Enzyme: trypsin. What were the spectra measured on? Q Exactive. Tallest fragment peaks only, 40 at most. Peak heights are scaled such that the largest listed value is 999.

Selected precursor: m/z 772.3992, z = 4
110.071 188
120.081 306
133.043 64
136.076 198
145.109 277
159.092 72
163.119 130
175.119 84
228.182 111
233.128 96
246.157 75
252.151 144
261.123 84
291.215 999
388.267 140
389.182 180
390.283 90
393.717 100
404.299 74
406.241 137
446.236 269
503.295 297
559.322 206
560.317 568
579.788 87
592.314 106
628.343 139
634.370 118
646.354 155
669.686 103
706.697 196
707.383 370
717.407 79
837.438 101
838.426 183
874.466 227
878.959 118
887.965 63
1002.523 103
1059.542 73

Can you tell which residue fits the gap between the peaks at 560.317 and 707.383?
The peaks are 147.066 apart, matching phenylalanine (F) with residue mass 147.068.

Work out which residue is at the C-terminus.
That is lysine (K).

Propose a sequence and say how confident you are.
[iTRAQ4plex]-TAELSLDQFHDK[iTRAQ4plex]TPYTIMFGPDK[iTRAQ4plex]
Estimated confidence: confident

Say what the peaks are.
110.071 → immonium H
120.081 → immonium F
136.076 → immonium Y
145.109 → tag ion
233.128 → int PY-CO
246.157 → b1
252.151 → y3²⁺
261.123 → int PY
291.215 → y1
406.241 → y2
446.236 → b3
503.295 → y3
559.322 → b4
560.317 → y4
592.314 → b13³⁺
628.343 → b5-H2O
634.370 → int K[iTRAQ4plex]TPY
646.354 → b5
707.383 → y5
837.438 → b12²⁺
838.426 → y6
874.466 → b7
878.959 → b13-H2O²⁺
887.965 → b13²⁺
1002.523 → b8
1059.542 → b16-H2O²⁺

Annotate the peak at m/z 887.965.
The ion observed at m/z 887.965 is b13²⁺. It represents the first 13 residues (TAELSLDQFHDKT), charge 2+.